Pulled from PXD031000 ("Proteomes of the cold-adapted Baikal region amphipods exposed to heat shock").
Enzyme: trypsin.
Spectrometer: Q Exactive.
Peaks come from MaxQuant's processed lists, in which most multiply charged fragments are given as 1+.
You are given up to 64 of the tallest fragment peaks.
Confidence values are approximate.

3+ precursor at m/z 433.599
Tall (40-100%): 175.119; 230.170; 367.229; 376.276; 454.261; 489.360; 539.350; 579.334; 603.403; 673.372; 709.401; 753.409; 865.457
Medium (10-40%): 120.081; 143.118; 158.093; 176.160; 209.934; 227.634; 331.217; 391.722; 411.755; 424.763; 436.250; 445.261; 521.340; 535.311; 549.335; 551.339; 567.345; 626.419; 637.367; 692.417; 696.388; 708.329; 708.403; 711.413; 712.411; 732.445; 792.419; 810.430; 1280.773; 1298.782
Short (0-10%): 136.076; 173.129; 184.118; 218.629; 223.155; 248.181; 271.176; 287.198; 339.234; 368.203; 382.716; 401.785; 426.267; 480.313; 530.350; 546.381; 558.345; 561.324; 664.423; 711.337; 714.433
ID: [TMT6plex]-HSLEGIGK[TMT6plex] - likely, 70% or [TMT6plex]-HSLEGGIK[TMT6plex] - long shot, 25%
Fragment annotation, assuming the first:
| m/z | ion |
|---|---|
| 184.118 | b1++ |
| 218.629 | b2-H2O++ |
| 227.634 | b2++ |
| 230.170 | intact tag |
| 339.234 | a1+ |
| 367.229 | b1+ |
| 368.203 | b5-H2O++ |
| 376.276 | y1+ |
| 426.267 | a2+ |
| 436.250 | b2-H2O+ |
| 454.261 | b2+ |
| 539.350 | a3+ |
| 546.381 | y3+ |
| 549.335 | b3-H2O+ |
| 567.345 | b3+ |
| 603.403 | y4+ |
| 696.388 | b4+ |
| 714.433 | y5-H2O+ |
| 732.445 | y5+ |
| 753.409 | b5+ |
| 1298.782 | prec+ |